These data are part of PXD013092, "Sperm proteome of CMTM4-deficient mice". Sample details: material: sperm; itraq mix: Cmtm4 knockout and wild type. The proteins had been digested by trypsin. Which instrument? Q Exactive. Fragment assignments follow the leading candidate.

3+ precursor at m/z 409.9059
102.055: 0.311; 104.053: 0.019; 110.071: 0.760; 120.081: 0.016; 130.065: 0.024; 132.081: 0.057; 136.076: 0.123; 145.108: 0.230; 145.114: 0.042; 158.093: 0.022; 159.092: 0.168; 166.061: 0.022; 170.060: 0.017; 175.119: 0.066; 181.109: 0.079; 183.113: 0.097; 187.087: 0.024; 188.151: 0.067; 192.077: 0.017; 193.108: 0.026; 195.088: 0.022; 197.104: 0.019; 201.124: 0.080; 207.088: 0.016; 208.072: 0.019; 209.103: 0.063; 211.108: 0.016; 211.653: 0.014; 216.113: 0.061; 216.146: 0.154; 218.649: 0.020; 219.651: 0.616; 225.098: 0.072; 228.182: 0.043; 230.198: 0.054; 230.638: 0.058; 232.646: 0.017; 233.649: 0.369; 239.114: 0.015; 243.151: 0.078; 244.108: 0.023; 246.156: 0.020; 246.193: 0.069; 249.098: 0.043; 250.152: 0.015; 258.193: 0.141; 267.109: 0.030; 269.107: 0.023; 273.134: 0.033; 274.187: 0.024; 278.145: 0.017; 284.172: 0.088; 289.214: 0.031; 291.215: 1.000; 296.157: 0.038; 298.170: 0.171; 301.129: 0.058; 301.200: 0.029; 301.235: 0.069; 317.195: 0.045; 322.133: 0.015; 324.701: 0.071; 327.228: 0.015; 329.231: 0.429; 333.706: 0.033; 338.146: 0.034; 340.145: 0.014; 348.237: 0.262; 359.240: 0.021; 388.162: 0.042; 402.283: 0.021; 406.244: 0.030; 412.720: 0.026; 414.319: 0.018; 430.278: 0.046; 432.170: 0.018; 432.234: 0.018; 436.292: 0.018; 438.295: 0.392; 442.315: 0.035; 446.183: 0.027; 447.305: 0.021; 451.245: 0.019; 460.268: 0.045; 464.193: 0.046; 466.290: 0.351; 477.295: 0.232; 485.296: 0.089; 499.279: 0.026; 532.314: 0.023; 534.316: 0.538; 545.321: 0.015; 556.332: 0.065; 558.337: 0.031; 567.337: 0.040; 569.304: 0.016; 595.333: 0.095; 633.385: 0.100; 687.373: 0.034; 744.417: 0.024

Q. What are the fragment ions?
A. 291.22 y_1 +K(itraq4), 477.30 y_2 +W, 534.32 y_3 +G, 633.39 y_4 +V, 317.20 y_4++, 258.19 b_1 +(itraq4)-L, 329.23 b_2 +A, 466.29 b_3 +H, 233.65 b_3++, 595.33 b_4 +E, 298.17 b_4++, 274.19 y_1-NH3, 460.27 y_2-NH3, 230.64 y_2-NH3++, 744.42 y_5-H2O, 230.20 a_1, 301.24 a_2, 438.30 a_3, 567.34 a_4, 181.11 int. AH-CO, 209.10 int. AH, 216.11 int. GW-CO, 239.11 int. HE-CO, 244.11 int. GW, 249.10 int. HE-H2O, 267.11 int. HE, 338.15 int. AHE, 102.06 imm E, 110.07 imm H, 159.09 imm W, 145.11 cleaved tag

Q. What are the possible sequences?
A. (itraq4)-LAHEVGWK(itraq4) - firm